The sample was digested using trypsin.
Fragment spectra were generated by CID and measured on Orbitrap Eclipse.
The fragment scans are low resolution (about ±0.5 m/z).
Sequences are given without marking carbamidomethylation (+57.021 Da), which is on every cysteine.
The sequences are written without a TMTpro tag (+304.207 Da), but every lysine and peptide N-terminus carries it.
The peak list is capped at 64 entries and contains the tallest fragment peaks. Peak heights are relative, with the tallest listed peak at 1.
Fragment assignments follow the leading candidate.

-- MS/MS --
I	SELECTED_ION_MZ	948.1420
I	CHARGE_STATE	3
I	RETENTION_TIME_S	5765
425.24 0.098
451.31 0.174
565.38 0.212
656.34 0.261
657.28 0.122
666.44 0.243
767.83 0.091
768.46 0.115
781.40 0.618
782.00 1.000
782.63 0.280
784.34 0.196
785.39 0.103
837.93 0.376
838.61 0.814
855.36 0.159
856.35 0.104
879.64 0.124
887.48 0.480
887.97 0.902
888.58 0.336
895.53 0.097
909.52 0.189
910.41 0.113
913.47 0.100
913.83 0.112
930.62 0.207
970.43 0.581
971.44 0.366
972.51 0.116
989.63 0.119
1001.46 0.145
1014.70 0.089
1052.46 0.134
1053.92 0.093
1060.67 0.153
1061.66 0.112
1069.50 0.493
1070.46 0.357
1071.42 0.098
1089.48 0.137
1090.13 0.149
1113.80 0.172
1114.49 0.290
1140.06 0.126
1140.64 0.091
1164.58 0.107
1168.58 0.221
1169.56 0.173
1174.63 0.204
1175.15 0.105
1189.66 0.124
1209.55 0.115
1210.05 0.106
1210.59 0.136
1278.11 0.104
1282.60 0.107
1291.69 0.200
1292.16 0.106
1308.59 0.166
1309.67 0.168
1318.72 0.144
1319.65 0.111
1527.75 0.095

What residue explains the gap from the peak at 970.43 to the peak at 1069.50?
That is a gap of 99.07, so it matches valine (V) (residue mass 99.07).

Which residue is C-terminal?
The residue is arginine (R).

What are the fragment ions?
y3 at 425.24, y5 at 656.34, y5 iso1 at 657.28, b11^2 at 781.40, y6 at 784.34, y6 iso1 at 785.39, b12^2 at 837.93, y7 at 855.36, y7 iso1 at 856.35, b13^2 at 887.97, y8 at 970.43, y8 iso1 at 971.44, b6 at 989.63, y9-17 at 1052.46, b7 at 1060.67, b7 iso1 at 1061.66, y9 at 1069.50, y9 iso1 at 1070.46, y10 at 1168.58, y10 iso1 at 1169.56, b8 at 1189.66, b19^2 at 1209.55, b9 at 1318.72, b9 iso1 at 1319.65

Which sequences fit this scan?
1. ITLEDLAEENELVVDAQCAYSR | 99%

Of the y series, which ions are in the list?
y3, y5, y6, y7, y8, y9 and y10.

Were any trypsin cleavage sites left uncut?
None.

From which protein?
Aminopeptidase N (KY5_2765, A0A291Q8I6), residues 90 to 111.